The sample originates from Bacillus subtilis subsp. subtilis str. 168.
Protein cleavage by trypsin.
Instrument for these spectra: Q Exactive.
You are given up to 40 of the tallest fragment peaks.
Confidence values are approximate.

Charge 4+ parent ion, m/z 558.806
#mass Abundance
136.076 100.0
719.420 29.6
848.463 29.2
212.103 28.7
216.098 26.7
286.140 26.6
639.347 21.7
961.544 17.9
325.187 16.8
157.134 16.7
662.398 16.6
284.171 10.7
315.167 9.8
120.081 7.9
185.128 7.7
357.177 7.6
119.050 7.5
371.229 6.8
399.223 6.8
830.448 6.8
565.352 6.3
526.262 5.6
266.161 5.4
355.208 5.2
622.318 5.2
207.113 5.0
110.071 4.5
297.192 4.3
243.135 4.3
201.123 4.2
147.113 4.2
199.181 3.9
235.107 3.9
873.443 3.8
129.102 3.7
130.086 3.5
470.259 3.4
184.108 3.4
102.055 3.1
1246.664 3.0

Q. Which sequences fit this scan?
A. TNVPNIYAIGDIIEGPPLAHK (99%)

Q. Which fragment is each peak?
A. immonium Y (136.076) | y7 (719.420) | y8 (848.463) | int PN (212.103) | b2 (216.098) | int IGD (286.140) | b6 (639.347) | y9 (961.544) | int PNI (325.187) | int AI-CO (157.134) | y6 (662.398) | y2 (284.171) | b3 (315.167) | int AI (185.128) | int AIGD (357.177) | int IGDI (399.223) | y8-H2O (830.448) | b5 (526.262) | y2-H2O (266.161) | y3 (355.208) | b6-NH3 (622.318) | int YA-CO (207.113) | immonium H (110.071) | int IE (243.135) | y1 (147.113) | int YA (235.107) | b8 (873.443) | y1-H2O (129.102) | y1-NH3 (130.086) | int PN-CO (184.108) | immonium E (102.055)

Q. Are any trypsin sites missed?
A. No missed cleavages.

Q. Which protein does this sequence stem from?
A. Dihydrolipoyl dehydrogenase (pdhD, P21880), residues 305 to 325.